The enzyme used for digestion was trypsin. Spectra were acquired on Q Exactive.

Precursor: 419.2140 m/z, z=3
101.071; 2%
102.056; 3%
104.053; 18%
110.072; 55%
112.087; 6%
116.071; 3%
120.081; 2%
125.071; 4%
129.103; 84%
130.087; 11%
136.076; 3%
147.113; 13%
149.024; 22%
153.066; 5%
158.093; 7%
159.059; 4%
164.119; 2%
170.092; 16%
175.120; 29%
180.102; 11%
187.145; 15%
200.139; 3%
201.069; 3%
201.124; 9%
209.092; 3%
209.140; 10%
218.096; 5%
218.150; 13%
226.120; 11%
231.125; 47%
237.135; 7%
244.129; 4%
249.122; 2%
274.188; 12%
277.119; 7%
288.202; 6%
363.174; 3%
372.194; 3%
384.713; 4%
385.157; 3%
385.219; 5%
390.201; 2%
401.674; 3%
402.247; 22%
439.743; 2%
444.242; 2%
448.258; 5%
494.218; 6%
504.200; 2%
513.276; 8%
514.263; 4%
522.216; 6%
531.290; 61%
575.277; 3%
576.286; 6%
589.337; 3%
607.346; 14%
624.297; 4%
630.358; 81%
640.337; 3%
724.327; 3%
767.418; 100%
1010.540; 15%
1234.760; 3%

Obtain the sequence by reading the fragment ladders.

Neutral precursor mass: 1254.620 Da, from m/z 419.2140 at charge 3+.

Series: y; read from: C-terminus; start: water plus a proton (19.018):
y1 175.120: +156.102 = R
y2 288.202: +113.082 = L/I
y3 402.247: +114.045 = N
y4 531.290: +129.043 = E
y5 630.358: +99.068 = V
y6 767.418: +137.060 = H
y8 1010.540: +243.122 = maybe D + K, or R + S; order not shown
Gap from the last y ion to MH+: 245.09 = maybe M + N; order not shown

So far the sequence reads [245.09][243.122]HVENLR, with masses in place of the unread parts. Any L could be I.

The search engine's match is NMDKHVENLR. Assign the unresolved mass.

245.09 Da is NM, whose residues add up to 245.083.
243.122 Da is DK, whose residues add up to 243.122.
Its calculated mass is 1254.614 Da, and the precursor gives 1254.620.

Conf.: confident, 99%
Explained peaks:
| m/z | ion |
|---|---|
| 175.120 | y(1) +R |
| 288.202 | y(2) +L |
| 402.247 | y(3) +N |
| 531.290 | y(4) +E |
| 630.358 | y(5) +V |
| 767.418 | y(6) +H |
| 448.258 | y(7)^2+ +K |
| 1010.540 | y(8) +D |
| 363.174 | b(6)^2+ |
| 158.093 | y(1)-17 |
| 385.219 | y(3)-17 |
| 513.276 | y(4)-18 |
| 514.263 | y(4)-17 |
| 439.743 | y(7)-17^2+ |
| 218.096 | a(2) |
| 209.140 | internal HV-28 |
| 237.135 | internal HV |
| 244.129 | internal DK |
| 102.056 | imm E |
| 104.053 | imm M |
| 110.072 | imm H |
| 112.087 | imm R-17 |